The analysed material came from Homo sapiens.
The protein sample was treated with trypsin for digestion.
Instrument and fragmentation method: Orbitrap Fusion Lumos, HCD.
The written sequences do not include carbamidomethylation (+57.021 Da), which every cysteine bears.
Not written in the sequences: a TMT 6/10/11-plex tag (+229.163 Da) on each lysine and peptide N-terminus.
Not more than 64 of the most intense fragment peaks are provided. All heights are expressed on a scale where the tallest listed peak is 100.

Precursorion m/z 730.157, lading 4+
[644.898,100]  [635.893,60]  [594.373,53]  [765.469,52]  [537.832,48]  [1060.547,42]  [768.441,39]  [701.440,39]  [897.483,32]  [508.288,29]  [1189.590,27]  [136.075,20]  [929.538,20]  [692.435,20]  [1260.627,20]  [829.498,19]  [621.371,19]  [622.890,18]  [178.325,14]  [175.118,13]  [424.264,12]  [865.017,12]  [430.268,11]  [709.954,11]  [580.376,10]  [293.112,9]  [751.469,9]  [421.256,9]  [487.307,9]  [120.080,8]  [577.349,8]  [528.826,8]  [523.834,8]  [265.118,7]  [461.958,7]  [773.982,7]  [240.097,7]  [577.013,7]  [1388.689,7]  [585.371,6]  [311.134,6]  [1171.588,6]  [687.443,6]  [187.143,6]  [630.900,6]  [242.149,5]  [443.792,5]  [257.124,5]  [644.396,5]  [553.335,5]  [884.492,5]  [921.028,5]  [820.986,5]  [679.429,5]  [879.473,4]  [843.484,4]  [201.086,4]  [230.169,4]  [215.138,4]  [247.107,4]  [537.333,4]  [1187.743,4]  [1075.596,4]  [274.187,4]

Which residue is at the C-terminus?
Residue: arginine (R).

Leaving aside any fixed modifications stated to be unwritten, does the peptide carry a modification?
No, there is none to report.

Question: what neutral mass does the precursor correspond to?
2916.599 Da, the result of (m/z minus 1.00728) times 4.

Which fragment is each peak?
mz,ion
175.118,y1
274.187,y2
421.256,y3
508.288,y4
621.371,y5
768.441,y6
897.483,y7
1060.547,y8
1189.590,y9
1260.627,y10
1388.689,y11
443.792,b4++
487.307,b5++
537.832,b6++
1187.743,b7
594.373,b7++
644.898,b8++
701.440,b9++
765.469,b10++
829.498,b11++
865.017,b12++
929.538,b13++
1075.596,b15++
879.473,y7-H2O
1171.588,y9-H2O
528.826,b6-H2O++
585.371,b7-H2O++
635.893,b8-H2O++
692.435,b9-H2O++
820.986,b11-NH3++
921.028,b13-NH3++
187.143,internal TI-CO
201.086,internal AE
215.138,internal TI
242.149,internal LQ
257.124,internal QQ
265.118,internal EY-CO
293.112,internal EY
120.080,immonium F
136.075,immonium Y
230.169,whole tag

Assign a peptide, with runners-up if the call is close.
AVKESTITLQQAEYEFLSFVR, probability 0.99

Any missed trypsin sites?
n = 1; after K3.

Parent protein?
Oligoribonuclease, mitochondrial (REXO2, Q9Y3B8), residues 109 to 129.

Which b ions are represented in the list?
b4, b5, b6, b7, b8, b9, b10, b11, b12, b13 and b15.

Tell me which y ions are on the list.
y1, y2, y3, y4, y5, y6, y7, y8, y9, y10 and y11.